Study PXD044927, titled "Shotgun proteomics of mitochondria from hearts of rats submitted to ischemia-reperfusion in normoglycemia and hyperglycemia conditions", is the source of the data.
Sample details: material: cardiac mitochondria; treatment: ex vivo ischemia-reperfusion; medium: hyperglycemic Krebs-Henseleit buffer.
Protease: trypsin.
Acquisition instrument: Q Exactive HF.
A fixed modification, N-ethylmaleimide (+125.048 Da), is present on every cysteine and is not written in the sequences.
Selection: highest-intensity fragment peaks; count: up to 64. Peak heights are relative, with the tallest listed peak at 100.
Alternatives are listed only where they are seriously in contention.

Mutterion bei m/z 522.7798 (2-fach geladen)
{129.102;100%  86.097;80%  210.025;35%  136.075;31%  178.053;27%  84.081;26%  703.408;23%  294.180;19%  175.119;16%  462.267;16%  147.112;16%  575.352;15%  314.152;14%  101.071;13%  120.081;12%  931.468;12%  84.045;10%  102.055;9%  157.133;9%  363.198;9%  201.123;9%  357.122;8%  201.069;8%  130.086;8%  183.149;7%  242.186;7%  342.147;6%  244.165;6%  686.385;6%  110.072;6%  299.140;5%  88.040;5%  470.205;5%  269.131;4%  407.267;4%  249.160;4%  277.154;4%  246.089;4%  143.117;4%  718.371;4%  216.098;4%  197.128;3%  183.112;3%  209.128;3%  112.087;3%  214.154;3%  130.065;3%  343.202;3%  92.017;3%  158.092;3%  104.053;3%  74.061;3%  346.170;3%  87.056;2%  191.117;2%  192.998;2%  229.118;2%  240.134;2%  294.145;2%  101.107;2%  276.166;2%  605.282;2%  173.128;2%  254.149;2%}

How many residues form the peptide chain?
Length: 8 residues.

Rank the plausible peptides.
ICQIVSTR
ID confidence: high, 99%
Runners-up: none found

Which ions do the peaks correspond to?
imm. T = 74.061, imm. Q-NH3 = 84.045, imm. L/I = 86.097, imm. Q = 101.071, imm. R-NH3 = 112.087, y1-NH3 = 158.092, y1 = 175.119, y2 = 276.166, a2 = 314.152, b2 = 342.147, y6-H2O(2+) = 343.202, y3-NH3 = 346.170, y3 = 363.198, y4 = 462.267, b3 = 470.205, y5 = 575.352, y6-NH3 = 686.385, y6 = 703.408, y7 = 931.468

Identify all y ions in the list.
y1, y2, y3, y4, y5, y6 and y7.

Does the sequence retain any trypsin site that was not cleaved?
No.